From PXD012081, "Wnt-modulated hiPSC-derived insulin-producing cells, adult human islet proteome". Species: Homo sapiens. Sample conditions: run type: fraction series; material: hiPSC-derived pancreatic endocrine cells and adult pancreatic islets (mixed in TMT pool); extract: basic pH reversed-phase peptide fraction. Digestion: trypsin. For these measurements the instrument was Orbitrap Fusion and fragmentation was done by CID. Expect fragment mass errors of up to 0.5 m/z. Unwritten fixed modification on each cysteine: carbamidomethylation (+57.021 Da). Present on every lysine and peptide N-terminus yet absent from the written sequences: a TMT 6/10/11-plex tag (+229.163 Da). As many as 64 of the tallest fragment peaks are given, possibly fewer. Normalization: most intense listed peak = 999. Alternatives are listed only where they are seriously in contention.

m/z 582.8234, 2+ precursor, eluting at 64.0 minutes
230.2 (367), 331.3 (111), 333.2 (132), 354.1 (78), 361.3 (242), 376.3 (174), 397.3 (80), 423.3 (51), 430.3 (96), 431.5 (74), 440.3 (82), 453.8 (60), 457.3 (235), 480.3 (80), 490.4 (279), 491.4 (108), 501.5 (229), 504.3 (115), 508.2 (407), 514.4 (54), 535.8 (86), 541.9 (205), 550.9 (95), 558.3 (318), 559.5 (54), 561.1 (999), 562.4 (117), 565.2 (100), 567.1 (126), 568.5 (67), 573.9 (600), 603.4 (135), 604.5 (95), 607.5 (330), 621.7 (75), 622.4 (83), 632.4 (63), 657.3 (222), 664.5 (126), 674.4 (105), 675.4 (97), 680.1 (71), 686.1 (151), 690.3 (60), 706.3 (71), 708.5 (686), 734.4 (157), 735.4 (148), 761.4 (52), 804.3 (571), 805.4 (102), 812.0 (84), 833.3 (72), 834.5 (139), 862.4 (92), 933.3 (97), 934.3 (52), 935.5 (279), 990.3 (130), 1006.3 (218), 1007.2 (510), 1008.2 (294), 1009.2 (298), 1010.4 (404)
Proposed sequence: MFVTPGAGR
Est. probability: 99%
PTMs: only the fixed ones
Calculated mass: 1163.6324 Da
Intensity explained: 37%
Bonds covered: 5 of 8
Source protein: Dihydropyrimidinase-related protein 4 (DPYSL4, O14531)
Protein positions: 459-467
Protein's organism: Homo sapiens
Measured neutral mass: 1163.632 Da
Residues whose order the peaks leave open: P5-G6, A7-R9
What each peak is:
a(1)	333.2
b(1)	361.3
y(5)-NH3	440.3
y(5)	457.3
a(2)	480.3
b(2)-H2O	490.4
b(2)-H2O iso1	491.4
b(2)	508.2
y(6)	558.3
prec-H2O(2+)	573.9
b(3)	607.5
y(7)	657.3
b(4)-H2O	690.3
b(4)	708.5
y(8)	804.3
b(6)	862.4